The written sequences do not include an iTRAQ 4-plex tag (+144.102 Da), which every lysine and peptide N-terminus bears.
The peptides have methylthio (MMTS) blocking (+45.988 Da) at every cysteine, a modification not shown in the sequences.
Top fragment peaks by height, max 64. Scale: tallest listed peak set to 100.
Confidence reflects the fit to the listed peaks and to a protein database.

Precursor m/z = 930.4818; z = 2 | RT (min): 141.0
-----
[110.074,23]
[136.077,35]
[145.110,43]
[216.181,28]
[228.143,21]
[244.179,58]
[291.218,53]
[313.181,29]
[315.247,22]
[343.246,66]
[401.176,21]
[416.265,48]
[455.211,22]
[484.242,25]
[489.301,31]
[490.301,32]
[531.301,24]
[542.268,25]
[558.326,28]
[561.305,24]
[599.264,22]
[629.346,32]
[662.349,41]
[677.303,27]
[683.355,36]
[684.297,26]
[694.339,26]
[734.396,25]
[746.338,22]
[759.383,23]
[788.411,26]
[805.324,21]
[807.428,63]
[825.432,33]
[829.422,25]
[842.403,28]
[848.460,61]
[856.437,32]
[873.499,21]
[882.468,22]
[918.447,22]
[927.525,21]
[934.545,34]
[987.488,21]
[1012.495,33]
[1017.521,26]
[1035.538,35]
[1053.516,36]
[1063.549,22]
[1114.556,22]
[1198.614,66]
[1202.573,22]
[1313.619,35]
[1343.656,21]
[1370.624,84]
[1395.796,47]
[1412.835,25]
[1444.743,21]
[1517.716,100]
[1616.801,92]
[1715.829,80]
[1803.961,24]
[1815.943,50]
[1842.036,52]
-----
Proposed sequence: VVFGDYIDIYDIQR
ID confidence: 0.99
Modifications: only the fixed ones
Cleavages seen: 8 of 13
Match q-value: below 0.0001
Stretches of unproven order: F3-G4, I7-D8, Y10-D11, I12-R14
Peak labels:
mz,ion
416.265,y3
694.339,y5
807.428,y6
1035.538,y8
1198.614,y9
1313.619,y10
1517.716,y12
1616.801,y13
244.179,b1
343.246,b2
825.432,b6
1017.521,y8-H2O
216.181,a1
315.247,a2
136.077,immonium Y
145.110,cleaved tag

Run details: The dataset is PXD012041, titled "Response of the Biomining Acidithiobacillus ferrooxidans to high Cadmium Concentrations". This one is from Acidithiobacillus ferrooxidans ATCC 53993. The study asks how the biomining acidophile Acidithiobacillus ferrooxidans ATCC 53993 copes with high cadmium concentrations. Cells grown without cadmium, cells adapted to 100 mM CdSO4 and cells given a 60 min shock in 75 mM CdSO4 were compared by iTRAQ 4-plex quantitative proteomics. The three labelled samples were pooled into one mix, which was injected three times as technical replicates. Proteolysis was carried out with trypsin. Instrument | TripleTOF 5600.